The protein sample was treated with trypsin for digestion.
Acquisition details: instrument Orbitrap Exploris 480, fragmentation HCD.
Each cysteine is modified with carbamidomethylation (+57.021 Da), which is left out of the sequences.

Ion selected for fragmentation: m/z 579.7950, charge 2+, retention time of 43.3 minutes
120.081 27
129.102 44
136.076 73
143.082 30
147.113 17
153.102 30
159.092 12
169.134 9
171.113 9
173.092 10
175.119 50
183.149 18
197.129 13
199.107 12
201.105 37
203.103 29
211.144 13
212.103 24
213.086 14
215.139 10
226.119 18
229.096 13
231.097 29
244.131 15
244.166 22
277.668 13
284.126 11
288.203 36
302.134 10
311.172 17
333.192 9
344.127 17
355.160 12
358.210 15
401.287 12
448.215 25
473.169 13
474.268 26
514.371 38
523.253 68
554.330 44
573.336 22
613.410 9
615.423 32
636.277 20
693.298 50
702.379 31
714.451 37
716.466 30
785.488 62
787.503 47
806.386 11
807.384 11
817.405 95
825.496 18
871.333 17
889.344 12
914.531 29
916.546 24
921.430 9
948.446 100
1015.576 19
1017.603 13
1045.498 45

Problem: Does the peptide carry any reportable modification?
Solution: None to report.

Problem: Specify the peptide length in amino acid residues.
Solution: Length: 10 residues.

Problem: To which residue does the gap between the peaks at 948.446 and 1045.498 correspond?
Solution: It works out to 97.052, which fits proline (P) (residue mass 97.053).

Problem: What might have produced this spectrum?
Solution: IPMDEVGELR (prob. 99%)

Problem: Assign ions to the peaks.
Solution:
| m/z | ion |
|---|---|
| 175.119 | y1 |
| 183.149 | a2 |
| 211.144 | b2 |
| 288.203 | y2 |
| 344.127 | int. PMD |
| 473.169 | int. PMDE |
| 474.268 | y4 |
| 523.253 | y9++ |
| 573.336 | y5 |
| 702.379 | y6 |
| 817.405 | y7 |
| 948.446 | y8 |
| 1045.498 | y9 |
Probable second peptide in the scan: AATEATTLILR (2+, m/z 580.34): b2 143.082, b3 244.131, y3 401.287, y4 514.371, y5 615.423, y6 716.466, y7 787.503, y8 916.546